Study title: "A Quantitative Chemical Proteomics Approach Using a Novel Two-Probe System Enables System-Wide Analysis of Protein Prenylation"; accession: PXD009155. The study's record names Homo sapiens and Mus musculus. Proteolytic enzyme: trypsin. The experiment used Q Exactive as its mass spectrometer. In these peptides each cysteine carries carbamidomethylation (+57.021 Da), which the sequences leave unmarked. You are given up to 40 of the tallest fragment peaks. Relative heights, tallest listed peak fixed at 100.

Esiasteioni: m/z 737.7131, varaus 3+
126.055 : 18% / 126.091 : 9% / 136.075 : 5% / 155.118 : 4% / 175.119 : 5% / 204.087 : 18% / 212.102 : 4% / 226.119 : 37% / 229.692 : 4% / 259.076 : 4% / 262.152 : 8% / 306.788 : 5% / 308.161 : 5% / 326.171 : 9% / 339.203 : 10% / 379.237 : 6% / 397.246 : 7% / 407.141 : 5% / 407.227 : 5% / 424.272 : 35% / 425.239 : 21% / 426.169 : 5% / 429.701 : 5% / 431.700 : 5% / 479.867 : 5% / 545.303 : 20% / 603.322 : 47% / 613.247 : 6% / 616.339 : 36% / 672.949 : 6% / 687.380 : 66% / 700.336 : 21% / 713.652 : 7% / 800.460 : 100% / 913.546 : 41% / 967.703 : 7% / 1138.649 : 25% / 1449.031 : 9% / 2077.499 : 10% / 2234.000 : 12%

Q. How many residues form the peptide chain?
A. 19 amino acid residues.

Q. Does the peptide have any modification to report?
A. Yes, the peptide is modified: cyclisation to pyroglutamate on the N-terminus and oxidation on M6.

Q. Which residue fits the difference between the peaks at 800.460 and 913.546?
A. Observed difference: 113.086. Matching residue: leucine or isoleucine (L/I). Residue mass: 113.084.

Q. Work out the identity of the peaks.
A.
175.119: y1 +R
545.303: y4 +LQE
616.339: y5 +A
687.380: y6 +A
800.460: y7 +L
913.546: y8 +I
1138.649: y10 +PQ
326.171: b3 +[-17.0265]-QLT
425.239: b4 +V
700.336: b6 +QM[+15.9949]
308.161: b3-H2O
407.227: b4-H2O
397.246: a4
212.102: internal NP
226.119: internal PQ
339.203: internal PQI
407.141: internal QM[+15.9949]M

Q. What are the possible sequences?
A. [-17.0265]-QLTVQM[+15.9949]MQNPQILAALQER 95%

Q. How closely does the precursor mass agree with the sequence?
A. Calc. m/z 737.7135, error -0.6 ppm.

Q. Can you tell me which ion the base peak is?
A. The ion y7 gives the peak at m/z 800.460; it corresponds to the last 7 residues (LAALQER), charge 1+.